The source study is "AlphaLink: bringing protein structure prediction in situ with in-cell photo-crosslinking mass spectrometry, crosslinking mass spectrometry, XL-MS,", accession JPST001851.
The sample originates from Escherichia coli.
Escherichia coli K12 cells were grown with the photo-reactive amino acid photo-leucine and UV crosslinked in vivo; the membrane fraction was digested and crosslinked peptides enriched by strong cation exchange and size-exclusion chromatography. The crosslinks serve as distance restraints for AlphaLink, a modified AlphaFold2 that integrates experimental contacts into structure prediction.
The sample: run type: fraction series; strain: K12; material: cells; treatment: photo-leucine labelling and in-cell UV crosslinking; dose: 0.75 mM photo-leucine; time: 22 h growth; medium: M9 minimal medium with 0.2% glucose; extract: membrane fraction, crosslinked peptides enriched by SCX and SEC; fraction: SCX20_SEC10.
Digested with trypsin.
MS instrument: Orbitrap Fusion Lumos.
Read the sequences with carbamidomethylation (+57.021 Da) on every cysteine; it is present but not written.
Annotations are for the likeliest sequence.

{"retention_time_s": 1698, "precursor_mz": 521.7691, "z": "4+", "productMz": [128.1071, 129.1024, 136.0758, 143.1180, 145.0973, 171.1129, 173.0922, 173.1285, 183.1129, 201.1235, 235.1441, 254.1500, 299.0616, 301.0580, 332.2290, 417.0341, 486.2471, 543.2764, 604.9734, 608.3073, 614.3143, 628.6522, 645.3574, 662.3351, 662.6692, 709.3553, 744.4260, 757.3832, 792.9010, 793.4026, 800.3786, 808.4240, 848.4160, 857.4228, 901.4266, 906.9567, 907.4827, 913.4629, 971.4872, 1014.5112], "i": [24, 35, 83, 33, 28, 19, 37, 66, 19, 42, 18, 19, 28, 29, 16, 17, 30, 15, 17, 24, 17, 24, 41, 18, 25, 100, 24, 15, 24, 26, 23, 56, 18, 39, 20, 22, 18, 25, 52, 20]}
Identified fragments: y3 (332.2290); y5 (608.3073); y6 (709.3553); y7 (808.4240); y8 (971.4872); y8++ (486.2471); y13++ (757.3832); y14++ (792.9010); y15++ (857.4228); y16++ (906.9567); y16+++ (604.9734); y17+++ (628.6522); y18+++ (662.3351); b2 (201.1235); y1-H2O (129.1024); y6-CH4SO (645.3574); y7-CH4SO (744.4260); y8-CH4SO (907.4827); y15-H2O++ (848.4160); b2-H2O (183.1129); b3-H2O (254.1500); a2 (173.1285); internal AV-CO (143.1180); internal TA-CO (145.0973); internal AV (171.1129); internal TA (173.0922); imm. Y (136.0758); y18+++ 13C (662.6692); y14++ 13C (793.4026)
Ranked matches:
#1 VTAVEAKEDGIYVTM(ox)EGKK (prob. 0.99)
Mods: oxidation on M15
Calculated mass: 2083.0507 Da
Cleavages seen: 11 of 18
Source protein: Dihydrolipoyl dehydrogenase (lpdA, P0A9P2)
Protein positions: 238-256
Precursor neutral mass: 2083.047 Da
Order not fixed by the main ion series: K7-I11, M15-E16, G17-K19